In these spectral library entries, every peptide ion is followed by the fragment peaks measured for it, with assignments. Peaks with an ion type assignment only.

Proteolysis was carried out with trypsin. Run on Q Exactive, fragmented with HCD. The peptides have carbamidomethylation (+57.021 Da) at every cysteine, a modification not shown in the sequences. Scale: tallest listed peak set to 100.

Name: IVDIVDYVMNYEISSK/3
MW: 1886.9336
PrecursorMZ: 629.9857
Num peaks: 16
185.165 80 a2
213.160 29 b2
321.178 71 y3
328.187 100 b3
378.167 45 int. VDY
407.155 40 int. NYE
413.275 26 a4
427.256 21 int. VDIV
434.261 55 y4
441.269 25 b4
443.214 34 int. DIVD
563.303 34 y5
655.360 20 b6
726.359 42 y6
840.416 44 y7
971.448 69 y8
Assignment confidence: 99%

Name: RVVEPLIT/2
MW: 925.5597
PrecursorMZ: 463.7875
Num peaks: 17
215.140 4 y2-H2O
233.149 4 y2
239.150 3 b2-NH3
256.177 2 b2
327.250 3 a3
338.219 2 b3-NH3
355.246 8 b3
456.294 8 a4
467.262 8 b4-NH3
484.288 58 b4
564.316 3 b5-NH3
581.342 20 b5
666.431 100 a6
677.401 3 b6-NH3
694.426 66 b6
779.515 17 a7
807.512 3 b7
Assignment confidence: 99%

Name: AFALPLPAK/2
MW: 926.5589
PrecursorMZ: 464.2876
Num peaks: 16
183.149 11 int. LP-CO
185.129 3 int. AL
191.118 55 a2
200.139 3 y2-H2O
201.123 7 y2-NH3
211.144 11 int. LP
218.150 9 y2
219.113 49 b2
282.182 10 int. ALP
290.150 20 b3
297.194 5 y3-H2O
315.203 100 y3
428.285 5 y4
525.340 30 y5
638.426 8 y6
709.460 11 y7
Assignment confidence: 99%